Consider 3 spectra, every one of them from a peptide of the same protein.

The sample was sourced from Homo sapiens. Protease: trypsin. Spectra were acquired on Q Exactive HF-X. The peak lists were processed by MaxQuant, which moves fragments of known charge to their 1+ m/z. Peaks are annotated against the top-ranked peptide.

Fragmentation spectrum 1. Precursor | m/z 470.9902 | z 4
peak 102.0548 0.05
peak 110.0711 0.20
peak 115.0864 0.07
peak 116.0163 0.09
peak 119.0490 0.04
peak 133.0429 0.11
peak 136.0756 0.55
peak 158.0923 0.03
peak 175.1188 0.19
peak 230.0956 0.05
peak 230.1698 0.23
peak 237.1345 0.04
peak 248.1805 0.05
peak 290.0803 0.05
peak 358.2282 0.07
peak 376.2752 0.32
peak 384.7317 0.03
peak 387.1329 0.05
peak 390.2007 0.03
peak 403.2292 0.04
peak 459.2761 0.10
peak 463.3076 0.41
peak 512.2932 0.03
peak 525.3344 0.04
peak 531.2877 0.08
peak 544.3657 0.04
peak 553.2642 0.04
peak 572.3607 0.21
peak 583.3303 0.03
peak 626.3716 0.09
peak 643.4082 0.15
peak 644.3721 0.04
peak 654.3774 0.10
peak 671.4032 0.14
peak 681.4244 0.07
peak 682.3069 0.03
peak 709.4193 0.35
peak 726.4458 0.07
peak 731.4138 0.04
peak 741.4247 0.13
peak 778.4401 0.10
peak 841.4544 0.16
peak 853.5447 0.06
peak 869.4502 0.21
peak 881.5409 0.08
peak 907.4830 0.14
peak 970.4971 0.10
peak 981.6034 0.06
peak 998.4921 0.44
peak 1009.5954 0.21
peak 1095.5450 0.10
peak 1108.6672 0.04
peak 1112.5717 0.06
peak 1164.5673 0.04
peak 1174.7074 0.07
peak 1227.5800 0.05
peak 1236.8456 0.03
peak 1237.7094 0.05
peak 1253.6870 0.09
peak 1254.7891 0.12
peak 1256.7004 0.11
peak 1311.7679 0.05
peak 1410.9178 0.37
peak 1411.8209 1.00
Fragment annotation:
mz,ion
376.28,y1
463.31,y2
626.37,y3
358.23,b1
459.28,b2
572.36,b3
709.42,b4
869.45,b5
998.49,b6
1095.55,b7
544.37,a3
681.42,a4
841.45,a5
970.50,a6
387.13,int(C(+57.02)EP)
102.05,E immonium
110.07,H immonium
133.04,C(cam) immonium
136.08,Y immonium
230.17,intact tag
Possible identities:
- (+229.16)-QTIHC(+57.02)EPC(+57.02)YSK(+229.16) (prob. 99%)

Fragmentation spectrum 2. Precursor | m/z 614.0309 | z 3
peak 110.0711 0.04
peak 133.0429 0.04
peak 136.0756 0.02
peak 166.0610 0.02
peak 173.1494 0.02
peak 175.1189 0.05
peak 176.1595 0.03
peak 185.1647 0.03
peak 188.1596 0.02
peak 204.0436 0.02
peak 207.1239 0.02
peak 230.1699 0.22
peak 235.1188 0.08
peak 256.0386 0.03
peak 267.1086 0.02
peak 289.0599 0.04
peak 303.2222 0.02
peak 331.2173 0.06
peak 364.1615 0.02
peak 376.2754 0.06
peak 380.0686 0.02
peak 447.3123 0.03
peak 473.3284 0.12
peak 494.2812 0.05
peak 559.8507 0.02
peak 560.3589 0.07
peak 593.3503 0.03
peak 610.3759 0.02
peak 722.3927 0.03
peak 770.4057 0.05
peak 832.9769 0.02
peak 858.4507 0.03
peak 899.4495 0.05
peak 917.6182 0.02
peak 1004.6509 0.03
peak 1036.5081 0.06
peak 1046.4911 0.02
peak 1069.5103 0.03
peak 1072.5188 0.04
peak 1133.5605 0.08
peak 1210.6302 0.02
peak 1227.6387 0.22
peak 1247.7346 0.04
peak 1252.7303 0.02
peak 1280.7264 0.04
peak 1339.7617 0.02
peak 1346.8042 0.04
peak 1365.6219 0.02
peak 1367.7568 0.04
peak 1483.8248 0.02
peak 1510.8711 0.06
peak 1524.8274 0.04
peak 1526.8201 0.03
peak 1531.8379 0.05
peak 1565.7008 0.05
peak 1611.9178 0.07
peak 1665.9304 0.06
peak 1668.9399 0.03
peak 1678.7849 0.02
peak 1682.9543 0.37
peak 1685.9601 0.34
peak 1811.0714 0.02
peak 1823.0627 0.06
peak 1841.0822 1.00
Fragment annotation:
mz,ion
376.28,y1
473.33,y2
560.36,y3
917.62,y4
1004.65,y5
559.85,y6++
1247.73,y7
1346.80,y8
331.22,b1
494.28,b2
593.35,b3
722.39,b4
1280.73,b7
1367.76,b8
303.22,a1
1252.73,a7
1339.76,a8
136.08,Y immonium
230.17,intact tag
Possible identities:
- (+229.16)-TYVENSK(+229.16)SPK(+229.16) (prob. 99%)

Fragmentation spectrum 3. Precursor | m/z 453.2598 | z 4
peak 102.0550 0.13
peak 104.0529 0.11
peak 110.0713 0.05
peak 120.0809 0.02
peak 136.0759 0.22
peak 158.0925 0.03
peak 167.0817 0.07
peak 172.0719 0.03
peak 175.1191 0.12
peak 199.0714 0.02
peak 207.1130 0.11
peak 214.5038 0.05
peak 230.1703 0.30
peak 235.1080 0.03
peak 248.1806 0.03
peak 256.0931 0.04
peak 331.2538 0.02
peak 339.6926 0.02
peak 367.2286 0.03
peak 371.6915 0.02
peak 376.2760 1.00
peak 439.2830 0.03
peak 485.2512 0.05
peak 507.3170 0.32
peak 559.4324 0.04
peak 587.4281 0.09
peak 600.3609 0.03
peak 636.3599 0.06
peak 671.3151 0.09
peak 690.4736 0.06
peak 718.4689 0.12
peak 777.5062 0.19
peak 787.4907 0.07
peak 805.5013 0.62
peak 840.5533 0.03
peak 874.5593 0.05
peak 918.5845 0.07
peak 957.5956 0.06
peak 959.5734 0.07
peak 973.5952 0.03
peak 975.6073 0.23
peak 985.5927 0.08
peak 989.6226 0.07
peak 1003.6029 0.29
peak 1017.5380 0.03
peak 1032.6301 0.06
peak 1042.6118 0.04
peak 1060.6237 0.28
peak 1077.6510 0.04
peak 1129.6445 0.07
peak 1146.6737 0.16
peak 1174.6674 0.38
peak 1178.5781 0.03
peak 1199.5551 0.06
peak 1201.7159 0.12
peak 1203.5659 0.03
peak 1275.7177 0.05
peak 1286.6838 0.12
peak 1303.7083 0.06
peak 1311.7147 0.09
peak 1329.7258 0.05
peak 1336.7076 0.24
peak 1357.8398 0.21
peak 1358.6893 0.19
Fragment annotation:
mz,ion
376.28,y1
507.32,y2
636.36,y3
587.43,b1
718.47,b2
805.50,b3
1003.60,b5
1060.62,b6
1174.67,b7
1303.71,b8
787.49,b3-H2O
985.59,b5-H2O
1042.61,b6-H2O
1286.68,b8-NH3
559.43,a1
690.47,a2
777.51,a3
975.61,a5
1032.63,a6
1146.67,a7
1275.72,a8
172.07,int(GN)
102.06,E immonium
104.05,M immonium
230.17,intact tag
Possible identities:
- (+229.16)-K(+229.16)MSPTGNEMK(+229.16) (prob. 99%)

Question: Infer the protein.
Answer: Sciellin (SCEL, O95171).

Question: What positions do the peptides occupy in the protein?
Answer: KMSPTGNEMK (8-17), TYVENSKSPK (583-592), QTIHCEPCYSK (671-681).

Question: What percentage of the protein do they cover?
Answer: Coverage: 31 of 688 residues, 5%.